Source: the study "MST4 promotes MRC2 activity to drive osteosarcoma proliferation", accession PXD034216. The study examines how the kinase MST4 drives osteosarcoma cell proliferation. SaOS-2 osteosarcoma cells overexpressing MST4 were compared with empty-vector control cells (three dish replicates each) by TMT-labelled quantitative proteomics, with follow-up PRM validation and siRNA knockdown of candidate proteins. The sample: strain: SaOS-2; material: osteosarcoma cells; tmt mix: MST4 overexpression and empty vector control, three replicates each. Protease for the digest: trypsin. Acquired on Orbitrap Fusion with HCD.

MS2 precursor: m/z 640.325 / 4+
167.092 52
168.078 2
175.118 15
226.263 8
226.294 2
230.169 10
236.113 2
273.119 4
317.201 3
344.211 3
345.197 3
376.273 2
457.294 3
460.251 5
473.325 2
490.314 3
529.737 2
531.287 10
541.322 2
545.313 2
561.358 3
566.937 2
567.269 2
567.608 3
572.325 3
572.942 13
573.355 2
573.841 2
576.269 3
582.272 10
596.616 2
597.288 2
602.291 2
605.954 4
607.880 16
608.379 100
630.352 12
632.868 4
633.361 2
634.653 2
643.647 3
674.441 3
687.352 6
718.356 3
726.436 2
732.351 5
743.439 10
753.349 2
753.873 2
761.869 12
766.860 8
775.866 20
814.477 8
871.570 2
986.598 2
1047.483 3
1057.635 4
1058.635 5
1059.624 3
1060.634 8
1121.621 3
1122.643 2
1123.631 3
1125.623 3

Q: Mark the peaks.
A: 775.866 b12++, 175.118 y1, 630.352 y6, 230.169 intact tag, 582.272 b13+++, 743.439 y7, 531.287 y5, 766.860 b12-H2O++, 814.477 y8, 687.352 b4, 732.351 b11++, 460.251 y4, 605.954 b14+++, 273.119 y2-NH3, 572.325 b3, 457.294 b2, 344.211 b1, 643.647 b15+++, 1047.483 b8, 602.291 b9++

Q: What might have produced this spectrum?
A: (tmt)-NIDDGTSDRPYSH(cam)ALVAGIDR, 90%

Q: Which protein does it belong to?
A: Large ribosomal subunit protein eL27 (RPL27, P61353), residues 28 to 48.

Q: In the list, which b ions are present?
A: b1, b2, b3, b4, b8, b9, b11, b12, b13, b14 and b15.

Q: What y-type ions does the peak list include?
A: y1, y4, y5, y6, y7 and y8.